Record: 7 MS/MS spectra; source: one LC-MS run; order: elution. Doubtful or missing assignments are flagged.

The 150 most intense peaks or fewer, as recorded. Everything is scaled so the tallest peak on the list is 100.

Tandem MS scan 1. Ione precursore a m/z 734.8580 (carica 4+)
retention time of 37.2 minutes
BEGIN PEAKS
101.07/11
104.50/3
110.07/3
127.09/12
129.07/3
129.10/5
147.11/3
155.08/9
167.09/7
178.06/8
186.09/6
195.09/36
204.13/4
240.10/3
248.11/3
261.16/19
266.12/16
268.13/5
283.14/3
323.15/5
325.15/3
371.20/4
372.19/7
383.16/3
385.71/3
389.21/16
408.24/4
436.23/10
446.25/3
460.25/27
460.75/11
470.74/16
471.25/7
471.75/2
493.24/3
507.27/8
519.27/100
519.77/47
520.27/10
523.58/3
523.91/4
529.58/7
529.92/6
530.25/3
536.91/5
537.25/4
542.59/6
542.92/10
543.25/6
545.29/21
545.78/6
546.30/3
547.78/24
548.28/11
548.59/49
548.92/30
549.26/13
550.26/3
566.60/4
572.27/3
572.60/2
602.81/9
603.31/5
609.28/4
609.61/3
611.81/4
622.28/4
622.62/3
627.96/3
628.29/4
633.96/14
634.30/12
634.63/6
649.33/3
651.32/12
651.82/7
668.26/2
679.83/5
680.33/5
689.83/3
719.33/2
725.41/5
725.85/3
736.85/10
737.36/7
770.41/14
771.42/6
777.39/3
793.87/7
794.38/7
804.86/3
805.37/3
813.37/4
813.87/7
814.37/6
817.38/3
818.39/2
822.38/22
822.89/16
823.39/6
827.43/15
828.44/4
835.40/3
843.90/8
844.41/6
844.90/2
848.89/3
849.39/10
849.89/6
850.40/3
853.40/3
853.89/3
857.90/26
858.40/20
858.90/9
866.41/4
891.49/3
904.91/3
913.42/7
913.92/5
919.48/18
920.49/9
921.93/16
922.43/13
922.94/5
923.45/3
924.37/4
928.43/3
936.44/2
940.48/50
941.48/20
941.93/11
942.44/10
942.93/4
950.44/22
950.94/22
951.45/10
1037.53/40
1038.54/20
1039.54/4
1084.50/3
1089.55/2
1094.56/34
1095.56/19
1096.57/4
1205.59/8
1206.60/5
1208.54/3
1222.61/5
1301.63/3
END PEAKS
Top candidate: GHAGLAGARGAP(+15.99)GPDGNNGAQGPP(+15.99)GPQGVQGGK
P(correct): 0.70
Assignments: {"101.07": "immonium Q", "110.07": "immonium H", "127.09": "int. GP-CO", "129.07": "int. AG", "129.10": "y1-H2O", "147.11": "y1", "155.08": "int. GP", "167.09": "a2", "186.09": "int. QG", "195.09": "b2", "204.13": "y2", "248.11": "b3-H2O", "261.16": "y3", "266.12": "b3", "268.13": "int. P(+15.99)GP", "283.14": "int. QGP", "323.15": "b4", "325.15": "int. GPP(+15.99)G", "371.20": "y4-H2O", "372.19": "y4-NH3", "383.16": "int. P(+15.99)GPD", "385.71": "y8 2+", "389.21": "y4", "408.24": "a5", "436.23": "b5", "460.25": "b11 2+", "460.75": "b11 2+ M+1", "470.74": "y10 2+", "471.25": "y10 2+ M+1", "471.75": "y10 2+ M+2", "493.24": "int. PP(+15.99)GPQ", "507.27": "b6", "519.27": "y11 2+", "519.77": "y11 2+ M+1", "520.27": "y11 2+ M+2", "529.58": "b18 3+", "529.92": "b18 3+ M+1", "530.25": "b18 3+ M+2", "547.78": "y12 2+", "548.28": "y12 2+ M+1", "548.59": "b19 3+", "548.92": "b19 3+ M+1", "549.26": "b19 3+ M+2", "550.26": "int. PP(+15.99)GPQG", "572.27": "b20 3+", "572.60": "b20 3+ M+1", "611.81": "y13 2+", "633.96": "b22 3+", "634.30": "b22 3+ M+1", "634.63": "b22 3+ M+2", "651.32": "b15 2+", "651.82": "b15 2+ M+1", "679.83": "b16 2+", "680.33": "b16 2+ M+1", "736.85": "b17 2+", "737.36": "b17 2+ M+1", "770.41": "y8", "771.42": "y8 M+1", "793.87": "b18 2+", "794.38": "b18 2+ M+1", "813.87": "b19-NH3 2+", "814.37": "b19-NH3 2+ M+1", "818.39": "y18 2+", "822.38": "b19 2+", "822.89": "b19 2+ M+1", "823.39": "b19 2+ M+2", "827.43": "y9", "828.44": "y9 M+1", "848.89": "b20-H2O 2+", "849.39": "b20-NH3 2+", "849.89": "b20-NH3 2+ M+1", "850.40": "b20-NH3 2+ M+2", "857.90": "b20 2+", "858.40": "b20 2+ M+1", "858.90": "b20 2+ M+2", "891.49": "a11", "913.42": "b21-NH3 2+", "913.92": "b21-NH3 2+ M+1", "919.48": "b11", "920.49": "b11 M+1", "921.93": "b21 2+", "922.43": "b21 2+ M+1", "922.94": "b21 2+ M+2", "923.45": "y10-NH3", "940.48": "y10", "941.48": "y10 M+1", "941.93": "b22-NH3 2+", "950.44": "b22 2+", "950.94": "b22 2+ M+1", "951.45": "b22 2+ M+2", "1037.53": "y11", "1038.54": "y11 M+1", "1039.54": "y11 M+2", "1089.55": "b13", "1094.56": "y12", "1095.56": "y12 M+1", "1096.57": "y12 M+2", "1205.59": "y13-NH3", "1206.60": "y13-NH3 M+1", "1222.61": "y13", "1301.63": "b15"}

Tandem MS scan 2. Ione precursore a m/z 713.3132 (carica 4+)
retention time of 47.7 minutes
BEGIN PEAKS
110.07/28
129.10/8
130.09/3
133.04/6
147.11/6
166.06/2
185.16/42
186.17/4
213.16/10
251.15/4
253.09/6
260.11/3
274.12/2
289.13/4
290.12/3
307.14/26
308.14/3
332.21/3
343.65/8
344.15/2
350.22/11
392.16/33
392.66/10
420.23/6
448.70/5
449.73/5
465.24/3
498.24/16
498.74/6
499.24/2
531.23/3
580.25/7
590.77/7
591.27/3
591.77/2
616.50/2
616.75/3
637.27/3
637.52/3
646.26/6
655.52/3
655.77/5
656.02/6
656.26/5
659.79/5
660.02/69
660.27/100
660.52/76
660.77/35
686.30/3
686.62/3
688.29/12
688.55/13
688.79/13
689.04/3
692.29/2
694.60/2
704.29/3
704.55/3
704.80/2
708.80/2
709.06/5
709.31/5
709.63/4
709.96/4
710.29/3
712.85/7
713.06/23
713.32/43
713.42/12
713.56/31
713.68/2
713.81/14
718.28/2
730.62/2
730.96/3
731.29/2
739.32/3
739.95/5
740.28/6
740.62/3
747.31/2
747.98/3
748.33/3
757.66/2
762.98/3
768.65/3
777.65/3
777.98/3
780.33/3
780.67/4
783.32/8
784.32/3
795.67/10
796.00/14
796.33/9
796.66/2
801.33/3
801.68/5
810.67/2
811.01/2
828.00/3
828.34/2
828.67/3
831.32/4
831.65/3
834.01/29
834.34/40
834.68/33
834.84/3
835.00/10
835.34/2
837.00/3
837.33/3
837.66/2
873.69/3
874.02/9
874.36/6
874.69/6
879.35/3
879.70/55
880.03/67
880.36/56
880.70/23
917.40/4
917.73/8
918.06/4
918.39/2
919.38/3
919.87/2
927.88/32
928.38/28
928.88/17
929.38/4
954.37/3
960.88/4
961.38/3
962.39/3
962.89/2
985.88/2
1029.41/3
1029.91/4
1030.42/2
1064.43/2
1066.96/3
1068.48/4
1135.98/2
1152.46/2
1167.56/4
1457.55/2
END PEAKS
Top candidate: VIHDVC(+57.02)RN(+0.98)GEC(+57.02)VNDRGSYHC(+57.02)IC(+57.02)K picked at isotope +1
P(correct): 0.90
Cleavages seen: 12 of 22
Source protein: Fibrillin-1 (FBN1, P35555)
Protein positions: 2408-2430
Assignments: {"110.07": "immonium H", "129.10": "y1-H2O", "130.09": "y1-NH3", "133.04": "immonium C(cam)", "147.11": "y1", "185.16": "a2", "186.17": "a2 M+1", "213.16": "b2", "289.13": "y2-H2O", "290.12": "y2-NH3", "307.14": "y2", "308.14": "y2 M+1", "332.21": "b3-H2O", "350.22": "b3", "420.23": "y3", "465.24": "b4", "498.24": "b8 2+", "498.74": "b8 2+ M+1", "499.24": "b8 2+ M+2", "531.23": "int. DVC(+57.02)R", "580.25": "y4", "590.77": "y9 2+", "591.27": "y9 2+ M+1", "591.77": "y9 2+ M+2", "660.02": "y21 4+", "660.27": "y21 4+ M+1", "660.52": "y21 4+ M+2", "660.77": "y21 4+ M+3", "688.29": "y22 4+", "688.55": "y22 4+ M+1", "688.79": "y22 4+ M+2", "689.04": "y22 4+ M+3", "708.80": "precursor-NH3 4+", "709.31": "y17 3+", "713.06": "precursor 4+", "713.32": "precursor 4+ M+1", "795.67": "y19 3+", "796.00": "y19 3+ M+1", "796.33": "y19 3+ M+2", "796.66": "y19 3+ M+3", "810.67": "b20 3+", "811.01": "b20 3+ M+1", "834.01": "y20 3+", "834.34": "y20 3+ M+1", "834.68": "y20 3+ M+2", "879.70": "y21 3+", "880.03": "y21 3+ M+1", "880.36": "y21 3+ M+2", "880.70": "y21 3+ M+3", "917.40": "y22 3+", "917.73": "y22 3+ M+1", "918.06": "y22 3+ M+2", "918.39": "y22 3+ M+3", "919.38": "y15-NH3 2+", "927.88": "y15 2+", "928.38": "y15 2+ M+1", "928.88": "y15 2+ M+2", "929.38": "y15 2+ M+3", "1066.96": "b18 2+"}

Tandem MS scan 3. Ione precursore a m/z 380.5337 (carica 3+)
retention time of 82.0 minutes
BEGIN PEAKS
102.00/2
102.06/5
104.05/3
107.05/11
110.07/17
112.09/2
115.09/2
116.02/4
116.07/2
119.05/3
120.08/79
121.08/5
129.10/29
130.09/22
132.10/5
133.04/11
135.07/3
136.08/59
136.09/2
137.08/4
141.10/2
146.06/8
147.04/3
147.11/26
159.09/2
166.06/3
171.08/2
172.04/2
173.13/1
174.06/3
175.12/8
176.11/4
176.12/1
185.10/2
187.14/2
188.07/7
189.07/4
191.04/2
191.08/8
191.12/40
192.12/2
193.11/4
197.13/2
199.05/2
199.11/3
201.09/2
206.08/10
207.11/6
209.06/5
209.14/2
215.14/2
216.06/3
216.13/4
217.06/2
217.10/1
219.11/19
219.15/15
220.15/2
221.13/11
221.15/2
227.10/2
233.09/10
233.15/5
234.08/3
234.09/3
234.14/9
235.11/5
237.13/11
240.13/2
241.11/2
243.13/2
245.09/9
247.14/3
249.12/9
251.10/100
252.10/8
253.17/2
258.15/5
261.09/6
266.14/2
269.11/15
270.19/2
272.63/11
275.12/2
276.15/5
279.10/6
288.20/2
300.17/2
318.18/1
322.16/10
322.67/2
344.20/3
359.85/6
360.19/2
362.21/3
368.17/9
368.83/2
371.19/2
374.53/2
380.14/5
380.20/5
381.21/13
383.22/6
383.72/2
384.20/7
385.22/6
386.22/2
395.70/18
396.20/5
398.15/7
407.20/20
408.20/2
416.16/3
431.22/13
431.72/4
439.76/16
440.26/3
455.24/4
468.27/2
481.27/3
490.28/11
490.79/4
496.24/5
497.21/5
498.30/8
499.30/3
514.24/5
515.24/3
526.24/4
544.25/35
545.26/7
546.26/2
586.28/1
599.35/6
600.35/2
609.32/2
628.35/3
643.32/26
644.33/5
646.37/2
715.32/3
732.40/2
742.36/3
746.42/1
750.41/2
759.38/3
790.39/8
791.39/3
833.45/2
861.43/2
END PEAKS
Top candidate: C(+57.02)TLRIDFSK
P(correct): 0.99
Cleavages seen: 8 of 8
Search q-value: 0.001
Assignments: {"112.09": "immonium R-NH3", "120.08": "immonium F", "121.08": "immonium F M+1", "129.10": "y1-H2O", "130.09": "y1-NH3", "133.04": "a1", "147.11": "y1", "216.13": "y2-H2O", "234.09": "a2", "234.14": "y2", "266.14": "b4 2+", "371.19": "b6-H2O 2+", "374.53": "precursor-H2O 3+", "383.22": "y6 2+", "383.72": "y6 2+ M+1", "385.22": "int. RID", "386.22": "int. RID M+1", "439.76": "y7 2+", "440.26": "y7 2+ M+1", "481.27": "y8-H2O 2+", "490.28": "y8 2+", "490.79": "y8 2+ M+1", "496.24": "y4", "498.30": "int. LRID", "499.30": "int. LRID M+1", "514.24": "b4-NH3", "609.32": "y5", "742.36": "b6-NH3", "759.38": "b6"}

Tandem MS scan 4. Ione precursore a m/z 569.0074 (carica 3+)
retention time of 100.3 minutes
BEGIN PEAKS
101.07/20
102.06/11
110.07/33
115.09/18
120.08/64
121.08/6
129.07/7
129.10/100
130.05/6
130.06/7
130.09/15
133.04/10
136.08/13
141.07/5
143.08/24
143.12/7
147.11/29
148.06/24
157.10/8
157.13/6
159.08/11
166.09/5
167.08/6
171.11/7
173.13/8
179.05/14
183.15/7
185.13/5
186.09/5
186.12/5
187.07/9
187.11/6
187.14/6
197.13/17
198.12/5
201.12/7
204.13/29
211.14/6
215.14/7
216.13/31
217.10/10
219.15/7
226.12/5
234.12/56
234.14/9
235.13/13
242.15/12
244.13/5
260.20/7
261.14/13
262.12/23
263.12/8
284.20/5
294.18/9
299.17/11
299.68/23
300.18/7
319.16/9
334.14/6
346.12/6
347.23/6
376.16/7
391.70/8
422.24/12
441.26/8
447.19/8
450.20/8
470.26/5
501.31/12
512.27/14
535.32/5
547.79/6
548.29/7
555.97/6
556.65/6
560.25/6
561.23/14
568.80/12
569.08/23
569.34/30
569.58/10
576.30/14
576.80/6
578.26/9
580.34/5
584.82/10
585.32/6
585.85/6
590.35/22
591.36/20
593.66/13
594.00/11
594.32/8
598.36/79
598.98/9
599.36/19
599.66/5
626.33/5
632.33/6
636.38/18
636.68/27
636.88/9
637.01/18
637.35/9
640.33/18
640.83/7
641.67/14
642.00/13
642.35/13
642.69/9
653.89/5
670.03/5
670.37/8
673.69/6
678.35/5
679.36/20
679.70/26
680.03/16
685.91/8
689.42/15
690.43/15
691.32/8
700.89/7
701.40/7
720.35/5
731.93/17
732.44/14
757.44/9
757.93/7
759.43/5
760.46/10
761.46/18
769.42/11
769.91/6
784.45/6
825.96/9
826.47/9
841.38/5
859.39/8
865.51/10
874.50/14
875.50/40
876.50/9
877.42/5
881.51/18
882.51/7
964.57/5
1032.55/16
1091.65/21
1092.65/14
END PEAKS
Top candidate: AAVGVSKPLPSVPPSIGK picked at isotope +1
P(correct): 0.99
Cleavages seen: 11 of 17
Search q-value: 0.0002
Source protein: MAP kinase-activating death domain protein (MADD, Q8WXG6)
Protein positions: 731-748
Assignments: {"115.09": "a2", "129.10": "y1-H2O", "130.09": "y1-NH3", "143.08": "b2", "147.11": "y1", "186.12": "y2-H2O", "187.11": "y2-NH3", "204.13": "y2", "226.12": "int. GVS-H2O", "242.15": "b3", "244.13": "int. GVS", "294.18": "int. VPP", "299.17": "b4", "299.68": "y6 2+", "300.18": "y6 2+ M+1", "441.26": "y9 2+", "501.31": "y5", "580.34": "y6-H2O", "598.36": "y6", "599.36": "y6 M+1", "653.89": "y13 2+", "731.93": "y15 2+", "732.44": "y15 2+ M+1", "784.45": "y8", "881.51": "y9", "882.51": "y9 M+1", "1091.65": "y11", "1092.65": "y11 M+1"}

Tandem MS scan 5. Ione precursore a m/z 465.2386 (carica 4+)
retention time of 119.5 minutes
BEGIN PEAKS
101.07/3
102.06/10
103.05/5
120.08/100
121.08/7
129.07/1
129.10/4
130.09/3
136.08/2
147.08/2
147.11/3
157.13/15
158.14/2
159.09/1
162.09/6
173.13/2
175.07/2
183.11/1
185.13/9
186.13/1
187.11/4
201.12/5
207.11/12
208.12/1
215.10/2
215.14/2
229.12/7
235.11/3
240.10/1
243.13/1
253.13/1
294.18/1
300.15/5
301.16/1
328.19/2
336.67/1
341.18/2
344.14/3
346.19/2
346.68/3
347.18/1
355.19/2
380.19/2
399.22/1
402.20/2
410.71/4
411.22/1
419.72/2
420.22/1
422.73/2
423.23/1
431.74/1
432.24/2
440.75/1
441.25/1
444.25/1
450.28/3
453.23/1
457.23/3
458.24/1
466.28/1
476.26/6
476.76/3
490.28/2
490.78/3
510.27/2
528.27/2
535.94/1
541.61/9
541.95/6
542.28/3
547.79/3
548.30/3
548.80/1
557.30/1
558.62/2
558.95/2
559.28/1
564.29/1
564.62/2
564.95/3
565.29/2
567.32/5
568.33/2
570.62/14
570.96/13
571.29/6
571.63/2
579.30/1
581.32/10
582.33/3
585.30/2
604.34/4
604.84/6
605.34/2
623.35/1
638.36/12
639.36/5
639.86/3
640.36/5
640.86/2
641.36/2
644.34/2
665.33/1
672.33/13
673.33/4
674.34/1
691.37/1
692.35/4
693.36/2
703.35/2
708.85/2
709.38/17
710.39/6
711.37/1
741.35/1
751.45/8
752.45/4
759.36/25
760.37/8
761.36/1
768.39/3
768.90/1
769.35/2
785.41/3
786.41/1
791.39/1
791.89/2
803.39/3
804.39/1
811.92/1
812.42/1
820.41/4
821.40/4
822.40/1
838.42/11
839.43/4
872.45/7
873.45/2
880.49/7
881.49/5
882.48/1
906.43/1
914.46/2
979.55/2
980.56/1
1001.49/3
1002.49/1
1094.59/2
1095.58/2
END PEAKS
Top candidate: FSSLRAEDIEQMRFK picked at isotope +1
P(correct): 0.99
Cleavages seen: 9 of 14
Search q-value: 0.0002
Source protein: TBC1 domain family member 9B (TBC1D9B, Q66K14)
Protein positions: 774-788
Assignments: {"101.07": "immonium Q", "102.06": "immonium E", "120.08": "immonium F", "121.08": "immonium F M+1", "129.10": "y1-H2O", "130.09": "y1-NH3", "147.08": "int. SS-CO", "147.11": "y1", "173.13": "int. SL-CO", "175.07": "int. SS", "183.11": "int. SL-H2O", "201.12": "int. SL", "207.11": "a2", "208.12": "a2 M+1", "215.14": "int. IE-CO", "229.12": "int. DI", "235.11": "b2", "243.13": "int. IE", "294.18": "y2", "346.68": "y5-NH3 2+", "347.18": "y5-NH3 2+ M+1", "355.19": "y5 2+", "410.71": "y6-H2O 2+", "411.22": "y6-H2O 2+ M+1", "419.72": "y6 2+", "420.22": "y6 2+ M+1", "444.25": "int. SSLR", "450.28": "y3", "476.26": "y7 2+", "476.76": "y7 2+ M+1", "510.27": "b9 2+", "541.61": "y13 3+", "541.95": "y13 3+ M+1", "542.28": "y13 3+ M+2", "564.29": "y4-NH3", "570.62": "y14 3+", "570.96": "y14 3+ M+1", "571.29": "y14 3+ M+2", "571.63": "y14 3+ M+3", "581.32": "y4", "582.33": "y4 M+1", "692.35": "y5-NH3", "693.36": "y5-NH3 M+1", "703.35": "y11-NH3 2+", "709.38": "y5", "710.39": "y5 M+1", "811.92": "y13 2+", "812.42": "y13 2+ M+1", "820.41": "y6-H2O", "821.40": "y6-NH3", "822.40": "y6-NH3 M+1", "838.42": "y6", "839.43": "y6 M+1", "906.43": "b8"}

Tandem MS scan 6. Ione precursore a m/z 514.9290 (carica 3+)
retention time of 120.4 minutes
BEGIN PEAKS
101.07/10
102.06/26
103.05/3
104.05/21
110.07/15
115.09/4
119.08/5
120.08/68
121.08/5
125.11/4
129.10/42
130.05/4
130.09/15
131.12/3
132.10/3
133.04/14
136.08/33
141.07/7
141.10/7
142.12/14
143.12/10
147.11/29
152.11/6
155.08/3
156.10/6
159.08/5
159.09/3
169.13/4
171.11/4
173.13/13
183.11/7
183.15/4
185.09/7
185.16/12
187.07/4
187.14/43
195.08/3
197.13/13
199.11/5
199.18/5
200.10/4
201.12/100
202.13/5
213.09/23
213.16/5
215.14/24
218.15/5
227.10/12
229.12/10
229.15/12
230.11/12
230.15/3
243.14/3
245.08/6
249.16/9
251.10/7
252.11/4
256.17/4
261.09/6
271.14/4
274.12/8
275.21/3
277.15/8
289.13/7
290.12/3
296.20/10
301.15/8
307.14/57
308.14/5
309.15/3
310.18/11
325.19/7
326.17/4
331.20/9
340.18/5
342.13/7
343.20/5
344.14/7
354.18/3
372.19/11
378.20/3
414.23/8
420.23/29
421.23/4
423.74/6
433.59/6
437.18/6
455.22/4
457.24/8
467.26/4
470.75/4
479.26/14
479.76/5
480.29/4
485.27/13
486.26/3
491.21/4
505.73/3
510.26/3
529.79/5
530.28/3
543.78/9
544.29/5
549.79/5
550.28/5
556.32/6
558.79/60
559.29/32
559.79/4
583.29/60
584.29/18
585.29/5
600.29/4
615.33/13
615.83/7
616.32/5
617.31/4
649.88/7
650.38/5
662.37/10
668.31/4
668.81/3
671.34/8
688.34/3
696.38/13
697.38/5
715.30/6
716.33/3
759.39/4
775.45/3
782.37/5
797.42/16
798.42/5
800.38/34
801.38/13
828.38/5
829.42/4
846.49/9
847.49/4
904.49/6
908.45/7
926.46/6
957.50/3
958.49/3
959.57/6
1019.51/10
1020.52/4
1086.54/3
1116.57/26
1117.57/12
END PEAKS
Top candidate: ITQAAMETIYLC(+57.02)K picked at isotope +1
P(correct): 0.99
Cleavages seen: 11 of 12
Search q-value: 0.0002
Source protein: Protein RUFY3 (RUFY3, Q7L099)
Protein positions: 18-30
Assignments: {"101.07": "immonium Q", "102.06": "immonium E", "104.05": "immonium M", "129.10": "y1-H2O", "130.09": "y1-NH3", "133.04": "immonium C(cam)", "136.08": "immonium Y", "147.11": "y1", "187.14": "a2", "197.13": "b2-H2O", "215.14": "b2", "271.14": "int. QAA", "274.12": "int. AAM", "289.13": "y2-H2O", "290.12": "y2-NH3", "301.15": "int. TQA", "307.14": "y2", "308.14": "y2 M+1", "325.19": "b3-H2O", "326.17": "b3-NH3", "343.20": "b3", "372.19": "int. TQAA", "378.20": "int. TIY", "414.23": "b4", "420.23": "y3", "421.23": "y3 M+1", "437.18": "int. YLC(+57.02)", "467.26": "b5-H2O", "485.27": "b5", "583.29": "y4", "584.29": "y4 M+1", "600.29": "y10 2+", "696.38": "y5", "697.38": "y5 M+1", "797.42": "y6", "798.42": "y6 M+1", "908.45": "y7-H2O", "926.46": "y7"}

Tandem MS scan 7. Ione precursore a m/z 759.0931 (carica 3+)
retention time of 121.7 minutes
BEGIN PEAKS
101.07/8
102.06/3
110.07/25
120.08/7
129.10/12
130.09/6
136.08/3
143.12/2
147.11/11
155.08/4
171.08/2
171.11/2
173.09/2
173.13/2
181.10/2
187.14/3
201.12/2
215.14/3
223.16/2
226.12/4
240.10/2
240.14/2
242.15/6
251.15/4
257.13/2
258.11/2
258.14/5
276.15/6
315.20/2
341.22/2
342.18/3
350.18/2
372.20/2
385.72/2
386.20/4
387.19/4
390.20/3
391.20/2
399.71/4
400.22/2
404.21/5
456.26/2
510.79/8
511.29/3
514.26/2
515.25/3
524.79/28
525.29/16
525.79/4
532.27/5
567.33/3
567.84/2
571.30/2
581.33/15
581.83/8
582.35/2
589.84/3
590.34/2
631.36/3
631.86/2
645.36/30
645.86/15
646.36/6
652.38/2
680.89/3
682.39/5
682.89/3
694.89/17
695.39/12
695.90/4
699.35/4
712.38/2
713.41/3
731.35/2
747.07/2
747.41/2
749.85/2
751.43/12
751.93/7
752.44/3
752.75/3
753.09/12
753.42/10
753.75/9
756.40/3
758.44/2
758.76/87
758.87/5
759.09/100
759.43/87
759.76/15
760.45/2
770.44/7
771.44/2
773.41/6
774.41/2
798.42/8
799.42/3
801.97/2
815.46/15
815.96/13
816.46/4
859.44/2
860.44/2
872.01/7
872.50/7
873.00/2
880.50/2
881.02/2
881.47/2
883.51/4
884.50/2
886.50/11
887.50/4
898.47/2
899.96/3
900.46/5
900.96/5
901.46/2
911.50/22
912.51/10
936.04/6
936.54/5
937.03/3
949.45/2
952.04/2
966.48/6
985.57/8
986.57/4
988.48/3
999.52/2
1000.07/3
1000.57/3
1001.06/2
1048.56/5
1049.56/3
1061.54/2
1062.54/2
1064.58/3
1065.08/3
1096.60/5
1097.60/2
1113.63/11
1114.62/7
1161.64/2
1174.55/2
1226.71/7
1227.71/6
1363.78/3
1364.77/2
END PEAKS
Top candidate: SQRAQQVLHLQVLQLQQEK picked at isotope +1
P(correct): 0.99
Cleavages seen: 15 of 18
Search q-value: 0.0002
Source protein: Leucine zipper putative tumor suppressor 1 (LZTS1, Q9Y250)
Protein positions: 324-342
Assignments: {"101.07": "immonium Q", "102.06": "immonium E", "110.07": "immonium H", "129.10": "y1-H2O", "130.09": "y1-NH3", "147.11": "y1", "223.16": "int. LH-CO", "240.10": "int. QE-H2O", "242.15": "int. LQ", "251.15": "int. LH", "257.13": "int. QQ", "258.11": "int. QE", "258.14": "y2-H2O", "276.15": "y2", "341.22": "int. QVL", "350.18": "b6 2+", "372.20": "b3", "386.20": "y3-H2O", "387.19": "y3-NH3", "399.71": "b7 2+", "400.22": "b7 2+ M+1", "404.21": "y3", "456.26": "b8 2+", "514.26": "y4-H2O", "515.25": "y4-NH3", "524.79": "b9 2+", "525.29": "b9 2+ M+1", "525.79": "b9 2+ M+2", "532.27": "y4", "571.30": "b5", "581.33": "b10 2+", "581.83": "b10 2+ M+1", "645.36": "y5", "646.36": "y5 M+1", "682.39": "y11 2+", "682.89": "y11 2+ M+1", "694.89": "b12 2+", "695.39": "b12 2+ M+1", "695.90": "b12 2+ M+2", "699.35": "b6", "751.43": "b13 2+", "751.93": "b13 2+ M+1", "752.44": "b13 2+ M+2", "752.75": "precursor-H2O 3+", "753.09": "precursor-NH3 3+", "753.42": "precursor-NH3 3+ M+1", "753.75": "precursor-NH3 3+ M+2", "756.40": "y6-NH3", "758.76": "precursor 3+", "759.09": "precursor 3+ M+1", "759.43": "precursor 3+ M+2", "759.76": "precursor 3+ M+3", "773.41": "y6", "774.41": "y6 M+1", "798.42": "b7", "799.42": "b7 M+1", "815.46": "b14 2+", "815.96": "b14 2+ M+1", "816.46": "b14 2+ M+2", "872.01": "b15 2+", "872.50": "b15 2+ M+1", "873.00": "b15 2+ M+2", "883.51": "a8", "886.50": "y7", "887.50": "y7 M+1", "911.50": "b8", "912.51": "b8 M+1", "936.04": "b16 2+", "936.54": "b16 2+ M+1", "937.03": "b16 2+ M+2", "952.04": "y16 2+", "985.57": "y8", "986.57": "y8 M+1", "1000.07": "b17 2+", "1000.57": "b17 2+ M+1", "1048.56": "b9", "1049.56": "b9 M+1", "1064.58": "b18 2+", "1065.08": "b18 2+ M+1", "1096.60": "y9-NH3", "1113.63": "y9", "1114.62": "y9 M+1", "1161.64": "b10", "1226.71": "y10", "1227.71": "y10 M+1", "1363.78": "y11"}

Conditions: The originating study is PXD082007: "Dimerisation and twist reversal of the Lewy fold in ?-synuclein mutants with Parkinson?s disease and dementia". The sample was sourced from Homo sapiens. Proteins were digested with trypsin. For these spectra the fragmentation method was HCD.